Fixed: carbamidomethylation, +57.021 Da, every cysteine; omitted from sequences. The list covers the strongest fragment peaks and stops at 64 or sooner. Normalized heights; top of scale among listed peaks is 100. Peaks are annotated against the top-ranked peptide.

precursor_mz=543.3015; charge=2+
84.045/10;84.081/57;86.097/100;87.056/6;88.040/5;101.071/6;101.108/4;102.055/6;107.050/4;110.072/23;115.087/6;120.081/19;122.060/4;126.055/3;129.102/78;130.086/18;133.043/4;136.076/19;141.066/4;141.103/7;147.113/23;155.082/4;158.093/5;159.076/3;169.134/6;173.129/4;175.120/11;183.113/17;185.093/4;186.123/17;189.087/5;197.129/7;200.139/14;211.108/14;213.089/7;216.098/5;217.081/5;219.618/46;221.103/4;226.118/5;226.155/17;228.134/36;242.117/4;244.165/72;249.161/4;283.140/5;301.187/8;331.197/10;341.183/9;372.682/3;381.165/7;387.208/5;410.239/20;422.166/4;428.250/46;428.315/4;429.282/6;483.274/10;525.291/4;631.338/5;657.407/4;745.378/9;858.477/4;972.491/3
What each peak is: 84.081 -> imm(K-NH3), 86.097 -> imm(L/I), 87.056 -> imm(N), 88.040 -> imm(D), 101.108 -> imm(K), 129.102 -> y1-H2O, 130.086 -> y1-NH3, 147.113 -> y1, 200.139 -> a2, 211.108 -> b2-NH3, 226.155 -> y2-H2O, 228.134 -> b2, 244.165 -> y2, 429.282 -> y4, 631.338 -> y6, 745.378 -> y7
Match: LNLNSDGKPK (prob. 0.99)
Elemental formula: C46H80N14O16
Monoisotopic mass: 1084.5877 Da
Mass error: +0.7 ppm
Matched intensity: 52%
Backbone bonds with an ion: 6 of 9
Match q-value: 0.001
Protein match: Phosphatidylinositol 4,5-bisphosphate-binding protein SLM1 (SLM1, P40485)
Residues: 596-605
Organism: Saccharomyces cerevisiae
Observed mass: 1084.588 Da
Residues the ladder does not order: L1-N2, S5-D6, G7-K8

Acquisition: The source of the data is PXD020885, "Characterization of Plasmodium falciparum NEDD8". Sample origin: Saccharomyces cerevisiae. Sample conditions: strain: BY4741; material: anti-HA immunoprecipitate of cell lysate; genotype: rub1 deletion expressing HA-tagged P. falciparum NEDD8; treatment: anti-HA immunoprecipitation; medium: YPD; extract: in-gel tryptic digest. The peptides result from digestion with trypsin. Instrument = Q Exactive HF; fragmentation = HCD.